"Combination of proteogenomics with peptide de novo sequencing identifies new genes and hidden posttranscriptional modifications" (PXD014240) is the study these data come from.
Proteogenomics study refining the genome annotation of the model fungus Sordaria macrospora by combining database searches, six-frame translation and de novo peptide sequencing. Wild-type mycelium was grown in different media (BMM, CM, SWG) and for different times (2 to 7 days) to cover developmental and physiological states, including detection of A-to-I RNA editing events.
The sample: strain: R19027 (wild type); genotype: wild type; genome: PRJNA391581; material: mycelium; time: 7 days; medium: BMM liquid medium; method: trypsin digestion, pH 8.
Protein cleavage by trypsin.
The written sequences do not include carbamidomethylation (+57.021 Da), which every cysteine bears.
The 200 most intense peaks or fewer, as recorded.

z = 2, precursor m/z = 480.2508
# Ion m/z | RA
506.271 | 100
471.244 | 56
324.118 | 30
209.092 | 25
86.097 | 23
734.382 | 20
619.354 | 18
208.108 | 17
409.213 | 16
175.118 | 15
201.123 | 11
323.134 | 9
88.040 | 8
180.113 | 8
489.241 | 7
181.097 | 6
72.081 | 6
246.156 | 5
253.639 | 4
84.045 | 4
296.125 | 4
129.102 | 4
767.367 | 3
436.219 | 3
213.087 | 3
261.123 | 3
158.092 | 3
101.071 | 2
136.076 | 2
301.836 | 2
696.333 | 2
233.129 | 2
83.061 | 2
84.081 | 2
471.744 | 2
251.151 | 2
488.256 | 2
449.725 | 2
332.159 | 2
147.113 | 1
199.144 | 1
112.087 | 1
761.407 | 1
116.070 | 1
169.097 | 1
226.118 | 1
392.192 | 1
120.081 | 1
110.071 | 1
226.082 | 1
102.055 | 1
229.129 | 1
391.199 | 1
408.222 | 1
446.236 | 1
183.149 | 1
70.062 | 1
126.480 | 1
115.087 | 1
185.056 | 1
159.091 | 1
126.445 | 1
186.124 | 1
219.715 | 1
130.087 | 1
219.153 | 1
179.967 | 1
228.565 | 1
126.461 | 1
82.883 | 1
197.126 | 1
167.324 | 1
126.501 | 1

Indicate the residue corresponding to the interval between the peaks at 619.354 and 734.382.
Observed 115.028, residue mass 115.027, matched to aspartate (D).

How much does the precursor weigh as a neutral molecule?
Neutral mass: 958.487 Da; formula: (m/z − 1.00728) × 2.

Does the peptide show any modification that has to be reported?
No.

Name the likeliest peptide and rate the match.
QPDLPYAR
Assignment confidence: very high

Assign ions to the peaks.
175.118 is y1 | 246.156 is y2 | 506.271 is y4 | 253.639 is y4(2+) | 619.354 is y5 | 734.382 is y6 | 226.118 is b2 | 158.092 is y1-NH3 | 229.129 is y2-NH3 | 392.192 is y3-NH3 | 489.241 is y4-NH3 | 208.108 is b2-H2O | 209.092 is b2-NH3 | 323.134 is b3-H2O | 324.118 is b3-NH3 | 436.219 is b4-H2O | 696.333 is b6-H2O | 767.367 is b7-H2O | 101.071 is a1 | 471.244 is prec-H2O(2+) | 213.087 is int PD | 233.129 is int PY-CO | 261.123 is int PY | 332.159 is int PYA | 84.045 is imm. Q-NH3 | 86.097 is imm. L/I | 88.040 is imm. D | 112.087 is imm. R-NH3 | 136.076 is imm. Y | 471.744 is prec-H2O(2+)+i